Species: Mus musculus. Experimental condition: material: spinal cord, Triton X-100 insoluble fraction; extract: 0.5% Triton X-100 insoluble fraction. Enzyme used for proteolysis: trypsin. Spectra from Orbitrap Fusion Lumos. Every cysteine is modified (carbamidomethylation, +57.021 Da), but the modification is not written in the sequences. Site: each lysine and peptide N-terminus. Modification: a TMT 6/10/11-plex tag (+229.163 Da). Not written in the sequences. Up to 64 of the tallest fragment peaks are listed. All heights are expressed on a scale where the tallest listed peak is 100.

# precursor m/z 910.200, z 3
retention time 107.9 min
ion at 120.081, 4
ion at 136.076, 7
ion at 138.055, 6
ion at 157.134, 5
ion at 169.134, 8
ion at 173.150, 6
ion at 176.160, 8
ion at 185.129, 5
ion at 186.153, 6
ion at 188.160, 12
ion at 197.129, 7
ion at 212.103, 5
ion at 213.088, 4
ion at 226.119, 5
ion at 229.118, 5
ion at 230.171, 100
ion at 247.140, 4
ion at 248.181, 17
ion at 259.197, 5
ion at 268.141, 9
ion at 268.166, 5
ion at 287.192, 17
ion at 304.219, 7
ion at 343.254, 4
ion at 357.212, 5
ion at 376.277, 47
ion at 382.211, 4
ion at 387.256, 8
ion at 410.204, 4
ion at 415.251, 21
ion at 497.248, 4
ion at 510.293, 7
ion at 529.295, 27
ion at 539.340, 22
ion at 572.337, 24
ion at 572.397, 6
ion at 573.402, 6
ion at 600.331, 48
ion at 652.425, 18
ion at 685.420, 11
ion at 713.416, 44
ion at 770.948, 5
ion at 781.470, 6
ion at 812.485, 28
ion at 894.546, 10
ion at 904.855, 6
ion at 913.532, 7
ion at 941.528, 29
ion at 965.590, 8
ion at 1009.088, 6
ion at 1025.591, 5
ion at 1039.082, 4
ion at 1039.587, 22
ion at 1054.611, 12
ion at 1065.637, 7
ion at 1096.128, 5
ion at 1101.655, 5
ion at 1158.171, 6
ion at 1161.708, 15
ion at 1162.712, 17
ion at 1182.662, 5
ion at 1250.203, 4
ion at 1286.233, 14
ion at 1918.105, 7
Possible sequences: {"GQNALVELQTQRPVALELYK": "99%"}
Molecular formula: C117[13C]8H208N30[15N]2O35 | Theoretical neutral mass: 2727.5689 Da | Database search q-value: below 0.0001 | Protein: HBS1-like protein (Hbs1l, Q69ZS7) | Location: 636-655 | Protein's organism: Mus musculus | Residues the ladder does not order: T10-R12, P13-V14
Peak identities:
| m/z | ion |
|---|---|
| 136.076 | imm Y |
| 157.134 | int. AL-CO |
| 169.134 | int. PV-CO |
| 185.129 | int. AL |
| 197.129 | int. PV |
| 229.118 | int. VE |
| 230.171 | cleaved tag |
| 259.197 | a1 |
| 268.166 | int. PVA |
| 287.192 | b1 |
| 376.277 | y1 |
| 387.256 | a2 |
| 415.251 | b2 |
| 510.293 | int. PVALE |
| 529.295 | b3 |
| 539.340 | y2 |
| 572.337 | a4 |
| 600.331 | b4 |
| 652.425 | y3 |
| 685.420 | a5 |
| 713.416 | b5 |
| 781.470 | y4 |
| 812.485 | b6 |
| 894.546 | y5 |
| 913.532 | a7 |
| 941.528 | b7 |
| 965.590 | y6 |
| 1039.082 | b17++ |
| 1054.611 | b8 |
| 1161.708 | y8 |
| 1162.712 | y8 isotope |
| 1182.662 | b9 |